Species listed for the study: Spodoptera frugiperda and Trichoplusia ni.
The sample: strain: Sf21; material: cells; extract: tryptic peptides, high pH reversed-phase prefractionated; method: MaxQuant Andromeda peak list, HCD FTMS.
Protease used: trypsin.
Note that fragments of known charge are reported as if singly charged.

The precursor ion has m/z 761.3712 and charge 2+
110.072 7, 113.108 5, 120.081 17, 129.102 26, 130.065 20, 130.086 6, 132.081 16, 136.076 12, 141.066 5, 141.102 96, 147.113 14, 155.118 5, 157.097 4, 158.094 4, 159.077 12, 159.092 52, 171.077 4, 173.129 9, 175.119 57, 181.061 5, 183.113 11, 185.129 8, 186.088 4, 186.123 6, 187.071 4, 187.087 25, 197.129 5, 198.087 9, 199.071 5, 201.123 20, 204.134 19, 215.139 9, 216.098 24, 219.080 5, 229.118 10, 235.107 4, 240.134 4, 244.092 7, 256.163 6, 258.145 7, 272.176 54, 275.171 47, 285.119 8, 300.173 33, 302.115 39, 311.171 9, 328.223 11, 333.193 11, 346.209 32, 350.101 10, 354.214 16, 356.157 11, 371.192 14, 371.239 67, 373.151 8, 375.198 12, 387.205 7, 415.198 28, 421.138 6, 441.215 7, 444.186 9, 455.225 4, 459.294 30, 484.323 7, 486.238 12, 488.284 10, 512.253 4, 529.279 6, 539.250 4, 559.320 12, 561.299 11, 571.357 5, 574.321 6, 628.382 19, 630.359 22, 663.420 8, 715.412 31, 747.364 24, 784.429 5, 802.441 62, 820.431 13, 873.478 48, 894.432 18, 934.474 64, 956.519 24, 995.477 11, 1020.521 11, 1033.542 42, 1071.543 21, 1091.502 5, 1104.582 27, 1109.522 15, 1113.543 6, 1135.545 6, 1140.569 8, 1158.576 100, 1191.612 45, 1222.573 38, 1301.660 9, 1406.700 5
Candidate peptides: {"LWSDM[Oxidation]ASSGSIPVR": "99%"}
Mods: oxidation on M5
Molecular formula: C65H104N18O22S
Theoretical neutral mass: 1520.7293 Da
Precursor error: -1.0 ppm
Source protein: Pentatricopeptide repeat-containing protein 2, mitochondrial-like (LOC118265653, A0A2H1VPG8)
Residues: 215-228
Protein's organism: Spodoptera frugiperda
Order not shown by the fragments: L1-W2, P12-V13
Fragment annotation: 1158.58 = y12-CH4SO, 371.24 = y3, 802.44 = y8, 175.12 = y1, 272.18 = a2, 159.09 = immonium W, 873.48 = y9, 1222.57 = y12, 300.17 = b2, 715.41 = y7, 956.52 = y10-CH4SO, 1071.54 = y11-CH4SO, 628.38 = y6, 354.21 = y3-NH3, 1020.52 = y10, 350.10 = SDM[Oxidation] internal, 258.15 = GSI internal, 387.21 = b3, 484.32 = y4, 1135.55 = y11, 421.14 = SDM[Oxidation]A internal, 571.36 = y5, 784.43 = y8-H2O, 158.09 = y1-NH3, 240.13 = GSI-H2O internal